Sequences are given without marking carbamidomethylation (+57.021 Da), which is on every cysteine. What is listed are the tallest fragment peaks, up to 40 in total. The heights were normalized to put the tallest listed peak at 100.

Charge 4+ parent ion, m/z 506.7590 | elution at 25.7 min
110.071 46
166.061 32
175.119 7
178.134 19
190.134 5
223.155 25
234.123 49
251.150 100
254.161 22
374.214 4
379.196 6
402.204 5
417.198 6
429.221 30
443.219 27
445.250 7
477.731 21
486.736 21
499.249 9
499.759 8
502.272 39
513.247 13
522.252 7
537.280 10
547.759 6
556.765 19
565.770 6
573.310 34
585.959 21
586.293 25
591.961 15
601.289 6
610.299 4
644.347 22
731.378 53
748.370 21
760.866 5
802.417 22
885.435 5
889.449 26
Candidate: LHPRPGEGPGHSASAAGAQAR
Reliability: firm, 99%
Lower-ranked matches: -
PTMs: none; Molecular formula: C84H134N32O27; Theoretical neutral mass: 2023.0096 Da; Precursor error: -1.3 ppm; Protein: Zinc finger protein 219 (ZNF219, Q9P2Y4); Protein positions: 452-472; Species: Homo sapiens; Residues the ladder does not order: L1-H2, P3-R4, P5-G10, Q19-A20
Peak labels: 110.07 = Imm-H, 175.12 = y1+, 223.16 = a2+, 251.15 = b2+, 254.16 = internal PR, 374.21 = y3+, 379.20 = b11+++, 445.25 = y4+, 499.76 = b10++, 502.27 = y5+, 537.28 = internal PRPGE, 573.31 = y6+, 591.96 = y19+++, 610.30 = y14-H2O++, 644.35 = y7+, 731.38 = y8+, 760.87 = y17++, 802.42 = y9+, 889.45 = y10+

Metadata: The sample originates from Homo sapiens. Fragmented by HCD.